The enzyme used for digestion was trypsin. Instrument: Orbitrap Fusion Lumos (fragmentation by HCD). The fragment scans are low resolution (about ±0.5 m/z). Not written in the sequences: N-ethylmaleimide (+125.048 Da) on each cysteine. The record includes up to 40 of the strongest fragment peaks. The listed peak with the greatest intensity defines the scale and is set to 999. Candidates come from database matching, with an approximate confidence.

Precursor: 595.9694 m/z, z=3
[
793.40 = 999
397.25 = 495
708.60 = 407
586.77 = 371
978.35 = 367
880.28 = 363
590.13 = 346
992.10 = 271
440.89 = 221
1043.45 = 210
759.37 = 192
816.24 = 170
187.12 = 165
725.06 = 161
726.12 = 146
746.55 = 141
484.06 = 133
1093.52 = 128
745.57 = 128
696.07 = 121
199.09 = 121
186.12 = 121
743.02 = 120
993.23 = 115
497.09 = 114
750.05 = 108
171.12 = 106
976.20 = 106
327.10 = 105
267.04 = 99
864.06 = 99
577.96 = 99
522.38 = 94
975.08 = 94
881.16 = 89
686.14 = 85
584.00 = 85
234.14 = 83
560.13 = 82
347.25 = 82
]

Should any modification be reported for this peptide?
No, there is none to report.

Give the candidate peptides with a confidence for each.
  GPNTGGMGAYSPVLHISK (99%)

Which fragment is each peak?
[(234.14, "y2"), (347.25, "y3"), (397.25, "y7^2"), (440.89, "y8^2"), (484.06, "y4 or b6"), (497.09, "b11^2"), (522.38, "y9^2"), (586.77, "y11^2"), (590.13, "parent-H2O^3"), (696.07, "y6"), (708.60, "y14^2"), (725.06, "b9-H2O"), (743.02, "b9"), (759.37, "y15^2"), (793.40, "y7"), (816.24, "y16^2"), (880.28, "y8"), (881.16, "y8 isotope"), (1043.45, "y9")]

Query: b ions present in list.
b9 and b11.